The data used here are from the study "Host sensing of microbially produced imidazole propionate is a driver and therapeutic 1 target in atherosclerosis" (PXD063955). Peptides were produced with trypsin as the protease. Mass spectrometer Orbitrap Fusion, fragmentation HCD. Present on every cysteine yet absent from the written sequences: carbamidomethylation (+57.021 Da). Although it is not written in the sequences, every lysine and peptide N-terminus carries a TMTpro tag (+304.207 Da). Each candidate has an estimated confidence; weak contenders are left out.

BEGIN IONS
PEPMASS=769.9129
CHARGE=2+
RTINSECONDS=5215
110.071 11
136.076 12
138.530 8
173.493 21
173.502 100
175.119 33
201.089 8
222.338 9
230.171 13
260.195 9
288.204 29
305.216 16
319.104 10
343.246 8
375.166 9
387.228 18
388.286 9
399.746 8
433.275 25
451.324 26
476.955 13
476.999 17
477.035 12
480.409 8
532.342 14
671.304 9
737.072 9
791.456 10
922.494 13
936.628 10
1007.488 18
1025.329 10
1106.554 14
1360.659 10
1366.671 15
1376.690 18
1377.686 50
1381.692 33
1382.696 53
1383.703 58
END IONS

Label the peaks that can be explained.
175.119 y1 +R, 288.204 y2 +I, 1007.488 y9, 1106.554 y10 +V, 433.275 b1 +Q, 532.342 b2 +V, 791.456 b5 +STA, 922.494 b6 +M, 305.216 intact tag

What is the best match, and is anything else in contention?
QVSTAMAEEIR
Posterior probability: 0.99
Competing matches: nothing close

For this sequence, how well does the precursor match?
The computed m/z is 769.9120; the error is therefore +1.1 ppm.

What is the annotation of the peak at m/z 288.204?
The identity of the m/z 288.204 peak is y2: the last 2 residues (IR), charge 1+.

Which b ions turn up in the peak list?
b1, b2, b5 and b6.